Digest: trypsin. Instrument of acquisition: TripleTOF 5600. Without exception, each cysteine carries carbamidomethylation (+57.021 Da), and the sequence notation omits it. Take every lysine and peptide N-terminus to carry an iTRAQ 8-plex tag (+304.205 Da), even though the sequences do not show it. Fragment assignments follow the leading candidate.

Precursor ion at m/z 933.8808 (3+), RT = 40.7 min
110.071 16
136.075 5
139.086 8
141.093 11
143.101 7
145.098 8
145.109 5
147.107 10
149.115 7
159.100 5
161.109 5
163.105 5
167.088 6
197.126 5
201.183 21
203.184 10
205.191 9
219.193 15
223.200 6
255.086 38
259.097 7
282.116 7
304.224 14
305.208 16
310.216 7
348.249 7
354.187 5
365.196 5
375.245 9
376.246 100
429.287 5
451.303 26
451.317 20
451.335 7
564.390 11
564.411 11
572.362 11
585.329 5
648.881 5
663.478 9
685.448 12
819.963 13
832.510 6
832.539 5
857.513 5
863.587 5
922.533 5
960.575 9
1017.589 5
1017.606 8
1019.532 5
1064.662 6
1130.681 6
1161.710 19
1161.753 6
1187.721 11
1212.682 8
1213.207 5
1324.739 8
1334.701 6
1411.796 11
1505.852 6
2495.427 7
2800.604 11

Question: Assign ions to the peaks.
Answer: 110.071 is Imm-H; 197.126 is int. PV; 348.249 is a(1)+; 376.246 is b(1)+; 451.317 is y(1)+; 564.411 is y(2)+; 572.362 is b(3)+; 663.478 is y(3)+; 685.448 is b(4)+; 819.963 is b(13)++; 832.510 is b(5)+; 863.587 is y(5)+; 960.575 is b(6)+; 1017.606 is b(7)+; 1064.662 is y(7)+; 1130.681 is b(8)+; 1161.710 is y(8)+; 1187.721 is b(9)+; 1212.682 is y(20)++; 1411.796 is b(11)+

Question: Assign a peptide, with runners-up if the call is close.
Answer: APVLFQGIGHSLNPSNSLVLK
Confidence in the match: 99%